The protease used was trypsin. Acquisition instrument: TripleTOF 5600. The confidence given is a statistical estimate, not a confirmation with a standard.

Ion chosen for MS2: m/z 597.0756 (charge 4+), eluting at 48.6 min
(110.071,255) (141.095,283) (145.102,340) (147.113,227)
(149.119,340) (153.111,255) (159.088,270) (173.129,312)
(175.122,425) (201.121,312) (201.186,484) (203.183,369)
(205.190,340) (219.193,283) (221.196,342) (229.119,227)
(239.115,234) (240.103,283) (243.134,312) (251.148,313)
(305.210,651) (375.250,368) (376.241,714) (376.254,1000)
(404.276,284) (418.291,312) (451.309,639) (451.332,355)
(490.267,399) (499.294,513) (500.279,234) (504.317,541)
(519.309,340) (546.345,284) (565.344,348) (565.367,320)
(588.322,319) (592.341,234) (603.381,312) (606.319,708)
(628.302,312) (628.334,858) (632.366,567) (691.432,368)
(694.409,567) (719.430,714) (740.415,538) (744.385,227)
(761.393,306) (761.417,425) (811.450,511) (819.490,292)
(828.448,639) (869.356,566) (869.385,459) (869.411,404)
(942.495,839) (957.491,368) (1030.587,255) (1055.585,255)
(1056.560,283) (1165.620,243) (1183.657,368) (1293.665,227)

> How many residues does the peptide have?
18 residues in total.

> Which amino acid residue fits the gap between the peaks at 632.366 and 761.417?
The residue matching the gap of 129.051 is glutamate (E), residue mass 129.043.

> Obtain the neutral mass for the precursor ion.
2384.273 Da, i.e. (m/z − 1.00728) × 4.

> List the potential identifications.
(+304.21)-AQQEITVQQLMAHLDSIR
Assignment confidence: high, 99%

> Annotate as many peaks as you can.
376.254 b1 | 942.495 y8 | 632.366 b3 | 504.317 b2 | 740.415 y6 | 811.450 y7 | 761.417 b4 | 175.122 y1 | 490.267 y4 | 1183.657 y10 | 110.071 imm(H) | 1055.585 y9 | 1165.620 y10-H2O | 744.385 b4-NH3

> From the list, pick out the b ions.
b1, b2, b3 and b4.

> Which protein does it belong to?
Coiled-coil domain containing 90B (CCDC90B, A0ABI7ZD83), residues 106 to 123.